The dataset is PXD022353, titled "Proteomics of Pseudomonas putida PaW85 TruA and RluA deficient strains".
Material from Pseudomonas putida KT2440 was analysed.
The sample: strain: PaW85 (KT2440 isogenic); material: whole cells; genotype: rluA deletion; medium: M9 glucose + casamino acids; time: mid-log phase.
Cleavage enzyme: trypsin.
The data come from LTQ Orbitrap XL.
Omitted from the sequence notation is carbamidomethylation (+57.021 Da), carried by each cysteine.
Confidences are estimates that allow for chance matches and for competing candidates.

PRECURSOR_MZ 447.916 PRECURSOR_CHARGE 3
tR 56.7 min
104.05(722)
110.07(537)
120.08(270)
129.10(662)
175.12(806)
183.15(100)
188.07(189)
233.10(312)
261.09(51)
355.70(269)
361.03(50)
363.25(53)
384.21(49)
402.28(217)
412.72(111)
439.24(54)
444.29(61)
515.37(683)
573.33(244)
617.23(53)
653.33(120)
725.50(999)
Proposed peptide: MENNQPIIVKR (prob. 0.99)
Elemental formula: C57H100N18O17S | Calculated monoisotopic mass: 1340.7235 Da | Explained intensity: 59% | Bond coverage: 5 of 10 | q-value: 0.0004 | Protein's organism: Pseudomonas putida | Precursor neutral mass: 1340.726 Da
Ions assigned:
104.05(722) M immonium
110.07(537) ?
120.08(270) ?
129.10(662) ?
175.12(806) y1
183.15(100) ?
188.07(189) ?
233.10(312) a2
261.09(51) b2
355.70(269) ?
361.03(50) ?
363.25(53) y6++
384.21(49) ?
402.28(217) y3
412.72(111) ?
439.24(54) ?
444.29(61) ?
515.37(683) y4
573.33(244) ?
617.23(53) b5
653.33(120) ?
725.50(999) y6